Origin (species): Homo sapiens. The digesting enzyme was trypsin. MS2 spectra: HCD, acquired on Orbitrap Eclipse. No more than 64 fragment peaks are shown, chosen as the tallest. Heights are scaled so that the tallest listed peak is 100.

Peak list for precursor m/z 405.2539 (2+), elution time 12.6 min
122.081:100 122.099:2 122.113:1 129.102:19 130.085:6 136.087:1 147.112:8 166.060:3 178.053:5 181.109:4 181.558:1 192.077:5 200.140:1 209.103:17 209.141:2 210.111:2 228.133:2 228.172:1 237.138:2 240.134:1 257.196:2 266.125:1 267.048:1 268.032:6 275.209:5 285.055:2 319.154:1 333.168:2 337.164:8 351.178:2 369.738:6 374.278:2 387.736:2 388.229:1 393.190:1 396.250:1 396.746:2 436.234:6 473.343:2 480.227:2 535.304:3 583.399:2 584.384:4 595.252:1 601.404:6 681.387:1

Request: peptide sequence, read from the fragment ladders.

The neutral mass of the precursor (m/z 405.2539, 2+) is 808.493 Da.

y ions read from the C-terminal end; the starting point is water plus a proton (19.018):
y1 147.112: +128.094 = K
y2 275.209: +128.097 = K
y3 374.278: +99.069 = V
y4 473.343: +99.065 = V
y5 601.404: +128.061 = Q
From the last y ion up to MH+: 208.10 = possibly A + H

Beginning at a proton (1.007), read the b ions from the N-terminus:
b2 209.103: +208.096 = possibly A + H
b3 337.164: +128.061 = Q
b4 436.234: +99.070 = V
b5 535.304: +99.070 = V
Delta mass, final b ion to full peptide (MH+ minus water): 256.19 = maybe K + K

These steps get as far as <gap 208.096>QVVKK, leaving the gaps open.

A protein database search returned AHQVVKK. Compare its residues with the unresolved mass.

- AH: calculated 208.096, observed 208.096
Total: 808.492 Da calculated, 808.493 Da from the precursor.

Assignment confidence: confident
Assigned peaks: y1 +K at 147.112 | y2 +K at 275.209 | y3 +V at 374.278 | y4 +V at 473.343 | y5 +Q at 601.404 | y6^2 +H at 369.738 | b2 +AH at 209.103 | b3 +Q at 337.164 | b4 +V at 436.234 | b5 +V at 535.304 | y1-H2O at 129.102 | y1-NH3 at 130.085 | y2-H2O at 257.196 | y5-NH3 at 584.384 | b3-H2O at 319.154 | a2 at 181.109 | precursor-H2O^2 at 396.250 | precursor-NH3^2 at 396.746